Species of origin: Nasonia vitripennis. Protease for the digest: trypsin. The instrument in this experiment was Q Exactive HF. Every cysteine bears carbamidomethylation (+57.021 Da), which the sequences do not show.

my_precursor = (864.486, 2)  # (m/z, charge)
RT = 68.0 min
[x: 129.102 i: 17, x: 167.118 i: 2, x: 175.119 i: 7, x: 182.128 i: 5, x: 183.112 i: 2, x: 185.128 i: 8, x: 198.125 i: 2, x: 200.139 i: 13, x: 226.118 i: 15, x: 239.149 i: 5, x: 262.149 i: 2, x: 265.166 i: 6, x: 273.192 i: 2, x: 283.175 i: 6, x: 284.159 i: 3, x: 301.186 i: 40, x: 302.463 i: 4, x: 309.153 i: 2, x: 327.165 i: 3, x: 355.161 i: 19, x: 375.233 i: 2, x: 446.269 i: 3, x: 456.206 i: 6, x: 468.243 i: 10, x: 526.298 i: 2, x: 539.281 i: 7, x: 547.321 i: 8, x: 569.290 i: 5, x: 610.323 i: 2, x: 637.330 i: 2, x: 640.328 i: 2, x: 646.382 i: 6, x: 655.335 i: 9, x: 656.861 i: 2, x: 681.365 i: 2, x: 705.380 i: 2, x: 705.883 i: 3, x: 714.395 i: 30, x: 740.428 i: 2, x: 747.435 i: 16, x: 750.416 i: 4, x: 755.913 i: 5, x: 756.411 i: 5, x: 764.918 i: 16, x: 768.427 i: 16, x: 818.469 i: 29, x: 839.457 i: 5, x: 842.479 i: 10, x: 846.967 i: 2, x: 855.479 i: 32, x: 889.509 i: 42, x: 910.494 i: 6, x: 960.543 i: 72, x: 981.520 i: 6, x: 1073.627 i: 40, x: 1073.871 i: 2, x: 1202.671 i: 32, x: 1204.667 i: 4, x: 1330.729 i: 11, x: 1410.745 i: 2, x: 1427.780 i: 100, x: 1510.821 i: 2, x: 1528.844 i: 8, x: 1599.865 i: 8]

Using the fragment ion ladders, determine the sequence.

Precursor m/z 864.486 at 2+ works out to 1726.957 Da neutral mass.

From a start of water plus a proton (19.018), the y ions read from the C-terminal end:
y1 175.119: +156.101 = R
y2 262.149: +87.030 = S
y3 375.233: +113.084 = L/I
y4 446.269: +71.036 = A
y5 547.321: +101.052 = T
y6 646.382: +99.061 = V
y7 747.435: +101.053 = T
y8 818.469: +71.034 = A
y9 889.509: +71.040 = A
y10 960.543: +71.034 = A
y11 1073.627: +113.084 = L/I
y12 1202.671: +129.044 = E
y13 1330.729: +128.058 = Q
y14 1427.780: +97.051 = P
y15 1528.844: +101.064 = T
y16 1599.865: +71.021 = A
What remains between the final y ion and the whole peptide (MH+)? 128.10 = K

b ions: N-terminus first, starting mass one proton (1.007):
b2 200.139: +199.132 = possibly A + K (order not shown)
b3 301.186: +101.047 = T
b5 526.298: +225.112 = possibly P + Q (order not shown)
b6 655.335: +129.037 = E
b7 768.427: +113.092 = L/I
b8 839.457: +71.030 = A
b9 910.494: +71.037 = A
b10 981.520: +71.026 = A

Assigned peptide KATPQEIAAATVTALSR, theoretical mass 1726.958 Da. Caveat: nothing in these steps tells L from I.

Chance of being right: 99%
Peak identities: 175.119 -> y1 | 262.149 -> y2 | 375.233 -> y3 | 446.269 -> y4 | 547.321 -> y5 | 646.382 -> y6 | 747.435 -> y7 | 818.469 -> y8 | 889.509 -> y9 | 960.543 -> y10 | 1073.627 -> y11 | 1202.671 -> y12 | 1330.729 -> y13 | 1427.780 -> y14 | 714.395 -> y14 2+ | 1528.844 -> y15 | 764.918 -> y15 2+ | 1599.865 -> y16 | 200.139 -> b2 | 301.186 -> b3 | 526.298 -> b5 | 655.335 -> b6 | 768.427 -> b7 | 839.457 -> b8 | 910.494 -> b9 | 981.520 -> b10 | 656.861 -> y13-H2O 2+ | 1410.745 -> y14-NH3 | 705.380 -> y14-H2O 2+ | 705.883 -> y14-NH3 2+ | 1510.821 -> y15-H2O | 755.913 -> y15-H2O 2+ | 756.411 -> y15-NH3 2+ | 182.128 -> b2-H2O | 183.112 -> b2-NH3 | 283.175 -> b3-H2O | 284.159 -> b3-NH3 | 637.330 -> b6-H2O | 750.416 -> b7-H2O | 273.192 -> a3 | 740.428 -> a7 | 855.479 -> p-H2O 2+ | 185.128 -> internal IA | 198.125 -> internal PQ-CO | 226.118 -> internal PQ | 309.153 -> internal TPQ-H2O | 327.165 -> internal TPQ | 355.161 -> internal PQE | 456.206 -> internal TPQE | 468.243 -> internal PQEI | 539.281 -> internal PQEIA